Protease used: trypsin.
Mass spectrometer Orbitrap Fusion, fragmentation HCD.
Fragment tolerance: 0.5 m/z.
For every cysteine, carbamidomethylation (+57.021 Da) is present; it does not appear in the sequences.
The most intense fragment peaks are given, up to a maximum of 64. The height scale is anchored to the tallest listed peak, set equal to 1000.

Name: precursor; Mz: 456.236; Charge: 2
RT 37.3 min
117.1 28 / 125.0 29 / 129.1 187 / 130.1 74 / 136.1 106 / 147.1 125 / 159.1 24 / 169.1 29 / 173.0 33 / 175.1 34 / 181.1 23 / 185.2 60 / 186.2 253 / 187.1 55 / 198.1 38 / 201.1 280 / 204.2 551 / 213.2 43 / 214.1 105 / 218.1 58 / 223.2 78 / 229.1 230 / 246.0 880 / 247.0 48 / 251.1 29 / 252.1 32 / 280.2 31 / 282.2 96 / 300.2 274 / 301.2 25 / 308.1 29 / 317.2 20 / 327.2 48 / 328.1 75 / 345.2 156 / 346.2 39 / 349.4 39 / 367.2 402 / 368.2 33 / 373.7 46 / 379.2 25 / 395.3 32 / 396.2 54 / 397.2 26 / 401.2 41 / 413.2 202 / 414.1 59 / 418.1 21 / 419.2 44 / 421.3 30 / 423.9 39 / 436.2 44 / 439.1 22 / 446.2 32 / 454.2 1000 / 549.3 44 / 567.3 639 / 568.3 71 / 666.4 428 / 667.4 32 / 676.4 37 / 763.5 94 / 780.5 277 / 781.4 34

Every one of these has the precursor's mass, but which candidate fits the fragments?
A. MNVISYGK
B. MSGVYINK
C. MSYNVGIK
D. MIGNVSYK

Option A: MNVISYGK. Totals of matched b and y ions: 9 for A, 2 for B, 3 for C and 4 for D.

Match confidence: 0.99
Peak assignments: 454.2 -> y4+ | 246.0 -> b2+ | 567.3 -> y5+ | 204.2 -> y2+ | 666.4 -> y6+ | 367.2 -> y3+ | 780.5 -> y7+ | 186.2 -> y2-H2O+ | 229.1 -> b2-NH3+ | 129.1 -> y1-H2O+ | 345.2 -> b3+ | 147.1 -> y1+ | 136.1 -> Y immonium | 763.5 -> y7-NH3+ | 328.1 -> b3-NH3+ | 568.3 -> y5+ isotope | 218.1 -> a2+ | 327.2 -> b3-H2O+ | 549.3 -> y5-H2O+ | 436.2 -> y4-H2O+ | 781.4 -> y7+ isotope | 368.2 -> y3+ isotope | 667.4 -> y6+ isotope | 317.2 -> a3+